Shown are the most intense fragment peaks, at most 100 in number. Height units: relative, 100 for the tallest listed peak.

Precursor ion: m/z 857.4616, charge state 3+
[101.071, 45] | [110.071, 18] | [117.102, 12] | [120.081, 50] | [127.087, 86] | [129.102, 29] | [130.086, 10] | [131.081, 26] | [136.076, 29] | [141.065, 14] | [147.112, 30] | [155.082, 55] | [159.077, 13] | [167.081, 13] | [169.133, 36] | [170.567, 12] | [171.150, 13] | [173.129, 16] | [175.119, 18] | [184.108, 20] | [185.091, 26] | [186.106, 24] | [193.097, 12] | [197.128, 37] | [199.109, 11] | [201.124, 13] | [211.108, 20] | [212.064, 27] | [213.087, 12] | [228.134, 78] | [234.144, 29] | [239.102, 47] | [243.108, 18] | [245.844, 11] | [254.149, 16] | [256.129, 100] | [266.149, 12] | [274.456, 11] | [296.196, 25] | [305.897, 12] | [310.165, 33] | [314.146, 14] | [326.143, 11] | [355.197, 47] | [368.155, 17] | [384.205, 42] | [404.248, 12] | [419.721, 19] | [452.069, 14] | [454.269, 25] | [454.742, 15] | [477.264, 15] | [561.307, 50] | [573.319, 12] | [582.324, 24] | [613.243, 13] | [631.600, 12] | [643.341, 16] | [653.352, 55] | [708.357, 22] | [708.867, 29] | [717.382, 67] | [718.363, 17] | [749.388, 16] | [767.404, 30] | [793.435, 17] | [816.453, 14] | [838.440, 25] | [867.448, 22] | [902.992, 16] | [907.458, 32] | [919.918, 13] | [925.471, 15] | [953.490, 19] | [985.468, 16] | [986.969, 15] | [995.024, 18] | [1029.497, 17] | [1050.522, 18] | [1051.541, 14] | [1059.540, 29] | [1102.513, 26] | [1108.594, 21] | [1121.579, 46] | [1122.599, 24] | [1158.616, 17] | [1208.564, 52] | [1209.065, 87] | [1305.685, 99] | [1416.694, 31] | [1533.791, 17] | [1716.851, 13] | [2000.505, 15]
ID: (+57.02)-TPVVQNAASIVQPSPAHVGQQGLSK
Probability: 90%
PTMs: carbamidomethylation on the N-terminus; Formula: C111H184N34O36; Calculated mass: 2569.3612 Da; Precursor error: +0.7 ppm; Intensity explained: 42%; Bonds covered: 16 of 24; Protein match: Transcriptional repressor p66-beta (GATAD2B, Q8WXI9); Position in protein: 200-224; Order taken from the database: N6-A7, I10-Q12, P13-S14, P15-A16, G19-Q21, G22-L23
Peak annotations: b2 256.129 | y13 1305.685 | a2 228.134 | y7 717.382 | y13++ 653.352 | y11++ 561.307 | b3 355.197 | Q immonium 101.071 | b9-H2O 907.458 | y1 147.112 | b7 767.404 | y1-H2O 129.102 | y2 234.144 | y14-NH3++ 708.867 | a1 131.081 | b4 454.269 | b8 838.440 | internal PVV 296.196 | b5 582.324 | y22++ 1108.594 | H immonium 110.071 | y20++ 995.024 | b7-H2O 749.388 | y6-NH3 643.341 | y9++ 477.264 | b9 925.471 | y8 816.453 | internal QNA 314.146 | b1 159.077 | y4 404.248 | y1-NH3 130.086

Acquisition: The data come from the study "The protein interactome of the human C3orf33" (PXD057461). The specimen is from Homo sapiens. The sample: strain: U2OS; material: cells; genotype: stable expression of 3xFlag-tagged C3orf33; treatment: anti-Flag affinity purification; medium: DMEM high glucose with 10% FBS; extract: anti-Flag bead eluate (3xFlag peptide competition). Digestion was done with trypsin. Instrument for these spectra: Q Exactive.